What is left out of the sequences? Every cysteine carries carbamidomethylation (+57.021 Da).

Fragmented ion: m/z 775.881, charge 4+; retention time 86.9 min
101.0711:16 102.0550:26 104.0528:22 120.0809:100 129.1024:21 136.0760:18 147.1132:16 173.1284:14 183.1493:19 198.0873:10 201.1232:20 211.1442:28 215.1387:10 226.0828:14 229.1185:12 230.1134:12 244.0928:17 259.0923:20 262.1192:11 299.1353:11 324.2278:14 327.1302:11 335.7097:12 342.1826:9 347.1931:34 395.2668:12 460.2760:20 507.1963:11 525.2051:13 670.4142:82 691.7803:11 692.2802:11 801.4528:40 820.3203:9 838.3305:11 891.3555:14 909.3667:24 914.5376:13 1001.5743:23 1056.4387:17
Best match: ENGHSPSEAFNETVEELTQSLMPLIAEK
Est. probability: 90%
Modifications: none | Molecular formula: C133H210N34O49S | Calculated mass: 3099.4707 Da | Bonds covered: 12 of 27 | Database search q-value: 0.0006 | Measured neutral mass: 3099.495 Da | Residues whose order the peaks leave open: E1-N2, G3-S5, P6-E8, N11-Q19, P23-L24, A26-E27
Fragment assignments:
101.0711 16 imm Q
102.0550 26 a1+
104.0528 22 imm M
120.0809 100 imm F
129.1024 21 y1-H2O+
136.0760 18 ?
147.1132 16 y1+
173.1284 14 internal TV-CO
183.1493 19 internal PL-CO
198.0873 10 ?
201.1232 20 internal TV
211.1442 28 internal PL
215.1387 10 internal LT
226.0828 14 b2-H2O+
229.1185 12 internal VE
230.1134 12 internal TQ
244.0928 17 b2+
259.0923 20 internal EE
262.1192 11 internal FN
299.1353 11 ?
324.2278 14 internal PLI
327.1302 11 ?
335.7097 12 y6++
342.1826 9 internal LMP
347.1931 34 y3+
395.2668 12 internal PLIA
460.2760 20 y4+
507.1963 11 b5-H2O+
525.2051 13 b5+
670.4142 82 y6+
691.7803 11 b13-H2O++
692.2802 11 b13-NH3++
801.4528 40 y7+
820.3203 9 b8-H2O+
838.3305 11 b8+
891.3555 14 b9-H2O+
909.3667 24 b9+
914.5376 13 y8+
1001.5743 23 y9+
1056.4387 17 b10+

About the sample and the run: The digest was prepared with trypsin. Acquired on Q Exactive Plus with HCD.